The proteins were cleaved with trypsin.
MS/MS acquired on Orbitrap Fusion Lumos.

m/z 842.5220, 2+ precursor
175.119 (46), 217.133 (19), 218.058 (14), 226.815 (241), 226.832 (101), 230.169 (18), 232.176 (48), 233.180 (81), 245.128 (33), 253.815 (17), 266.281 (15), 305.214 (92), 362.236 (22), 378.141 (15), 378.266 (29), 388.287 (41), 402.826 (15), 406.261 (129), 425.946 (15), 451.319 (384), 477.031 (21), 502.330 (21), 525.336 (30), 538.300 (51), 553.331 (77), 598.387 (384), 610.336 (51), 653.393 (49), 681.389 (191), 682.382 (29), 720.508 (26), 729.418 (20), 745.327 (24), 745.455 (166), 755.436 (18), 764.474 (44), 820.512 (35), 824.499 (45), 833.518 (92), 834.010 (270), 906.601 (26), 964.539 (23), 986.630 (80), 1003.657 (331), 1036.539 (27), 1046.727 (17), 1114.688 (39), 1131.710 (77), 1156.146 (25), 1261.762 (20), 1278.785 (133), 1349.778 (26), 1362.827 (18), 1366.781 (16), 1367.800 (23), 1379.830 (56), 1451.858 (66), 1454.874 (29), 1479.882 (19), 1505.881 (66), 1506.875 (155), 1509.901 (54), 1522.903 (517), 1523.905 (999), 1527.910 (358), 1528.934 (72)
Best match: [TMTpro]-TFQPSVLK[TMTpro]R (prob. 0.99)
Modified residues: a TMTpro tag on the N-terminus and a TMTpro tag on K8
Intensity explained: 29%
Bonds covered: 6 of 8
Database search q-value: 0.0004
Neutral mass: 1683.029 Da
Fragment ions:
m/z 175.119: y1
m/z 720.508: y3
m/z 906.601: y5
m/z 1003.657: y6
m/z 502.330: y6++
m/z 1131.710: y7
m/z 1278.785: y8
m/z 406.261: b1
m/z 553.331: b2
m/z 681.389: b3
m/z 964.539: b6
m/z 1509.901: b8
m/z 986.630: y6-NH3
m/z 1114.688: y7-NH3
m/z 1261.762: y8-NH3
m/z 378.266: a1
m/z 525.336: a2
m/z 653.393: a3
m/z 833.518: prec-H2O++
m/z 834.010: prec-NH3++
m/z 305.214: intact tag